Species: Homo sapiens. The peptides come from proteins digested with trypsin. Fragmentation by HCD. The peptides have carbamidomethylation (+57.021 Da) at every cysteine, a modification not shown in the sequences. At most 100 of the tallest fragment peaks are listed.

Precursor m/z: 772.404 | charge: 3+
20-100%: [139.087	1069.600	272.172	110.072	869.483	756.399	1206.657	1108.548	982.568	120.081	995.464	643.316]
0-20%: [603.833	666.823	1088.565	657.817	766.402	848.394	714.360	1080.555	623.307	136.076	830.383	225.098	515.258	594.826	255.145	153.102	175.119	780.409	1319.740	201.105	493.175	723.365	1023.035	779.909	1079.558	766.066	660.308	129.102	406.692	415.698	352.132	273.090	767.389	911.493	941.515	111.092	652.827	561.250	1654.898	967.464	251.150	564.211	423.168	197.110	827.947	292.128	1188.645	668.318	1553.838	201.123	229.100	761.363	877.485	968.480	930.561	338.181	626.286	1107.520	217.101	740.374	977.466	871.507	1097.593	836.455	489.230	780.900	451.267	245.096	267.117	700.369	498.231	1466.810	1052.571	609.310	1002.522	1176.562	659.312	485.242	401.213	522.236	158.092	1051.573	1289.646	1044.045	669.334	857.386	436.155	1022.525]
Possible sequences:
1) (ac)-PMYGAVTSFLHSLIIQNEPR, probability 90%
Modified residues: acetylation on the N-terminus; Chemical formula: C105H163N27O30S; Monoisotopic mass: 2314.1780 Da; Explained intensity: 56%; Source protein: F-box only protein 4 (FBXO4, Q9UKT5); Precursor neutral mass: 2314.190 Da; Residues whose order the peaks leave open: G4-A5
Peak labels: 175.119 y1, 272.172 y2, 401.213 y3, 515.258 y4, 643.316 y5, 756.399 y6, 869.483 y7, 982.568 y8, 1069.600 y9, 1206.657 y10, 603.833 y10++, 1319.740 y11, 1466.810 y12, 1553.838 y13, 1654.898 y14, 827.947 y14++, 877.485 y15++, 941.515 y17++, 1023.035 y18++, 1088.565 y19++, 158.092 y1-NH3, 255.145 y2-NH3, 498.231 y4-NH3, 626.286 y5-NH3, 1052.571 y9-NH3, 1188.645 y10-H2O, 594.826 y10-H2O++, 1079.558 y19-H2O++, 766.402 prec-H2O+++, 201.123 int. VT, 225.098 int. HS, 251.150 int. LH, 292.128 int. YGA, 338.181 int. LHS, 352.132 int. MYG, 423.168 int. MYGA, 451.267 int. LHSL, 110.072 immonium H, 120.081 immonium F, 136.076 immonium Y